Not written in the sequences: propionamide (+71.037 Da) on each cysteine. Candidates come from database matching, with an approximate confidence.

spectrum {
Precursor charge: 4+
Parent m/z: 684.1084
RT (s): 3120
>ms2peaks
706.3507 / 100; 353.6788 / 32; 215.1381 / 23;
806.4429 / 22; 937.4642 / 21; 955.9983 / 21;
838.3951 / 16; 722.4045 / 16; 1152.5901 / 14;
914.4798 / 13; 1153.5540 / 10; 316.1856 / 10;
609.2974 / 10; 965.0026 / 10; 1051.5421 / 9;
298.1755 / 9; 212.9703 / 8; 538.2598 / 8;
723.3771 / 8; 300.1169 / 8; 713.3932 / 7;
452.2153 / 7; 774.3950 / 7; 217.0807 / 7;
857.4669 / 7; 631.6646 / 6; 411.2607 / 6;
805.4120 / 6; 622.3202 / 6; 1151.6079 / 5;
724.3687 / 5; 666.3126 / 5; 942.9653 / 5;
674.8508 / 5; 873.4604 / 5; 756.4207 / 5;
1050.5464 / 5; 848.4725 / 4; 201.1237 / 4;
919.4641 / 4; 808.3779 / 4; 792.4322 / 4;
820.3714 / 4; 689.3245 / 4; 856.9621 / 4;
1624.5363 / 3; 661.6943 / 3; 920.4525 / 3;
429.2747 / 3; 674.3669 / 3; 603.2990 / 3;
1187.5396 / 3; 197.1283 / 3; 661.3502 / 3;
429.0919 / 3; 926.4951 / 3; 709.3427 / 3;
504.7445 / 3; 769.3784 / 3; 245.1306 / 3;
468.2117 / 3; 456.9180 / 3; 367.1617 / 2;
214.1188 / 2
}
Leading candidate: KVNVTVDYIRPASPATDTVPAFSER
Certainty: 0.90
Not ruled out: nothing close
Calculated monoisotopic mass: 2732.4133 Da; Precursor mass error: -3.2 ppm; Share of listed intensity explained: 52%; Backbone bonds with an ion: 10 of 24; Source protein: Staphylococcal nuclease domain-containing protein 1 (SND1, Q863B3); Protein positions: 414-438
Fragment ions: 706.3507 [y6+]; 353.6788 [y6++]; 806.4429 [b15++]; 955.9983 [b18-H2O++]; 722.4045 [b13++]; 914.4798 [b17++]; 609.2974 [y5+]; 965.0026 [b18++]; 298.1755 [internal TVP]; 538.2598 [y4+]; 713.3932 [b13-H2O++]; 217.0807 [internal TD]; 857.4669 [b16++ isotope]; 805.4120 [y7+]; 756.4207 [b7+]; 201.1237 [internal VT]; 689.3245 [y13++]; 856.9621 [b16++]; 197.1283 [internal VP]; 214.1188 [internal VN]
Likely interfering peptide: TLTIVDTGIGM(+15.99)TK [z=2] - 215.1381 [b2+]; 316.1856 [b3+]; 452.2153 [y4+]; 622.3202 [y6+]; 838.3951 [y8+]; 937.4642 [y9+]; 1050.5464 [y10+]

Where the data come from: This one is from Bos taurus. Recorded for this sample: strain: German Holstein; material: kidney cortex and medulla; medium: total mixed ration, 15% crude protein. The protease used was trypsin. Acquired on Q Exactive HF.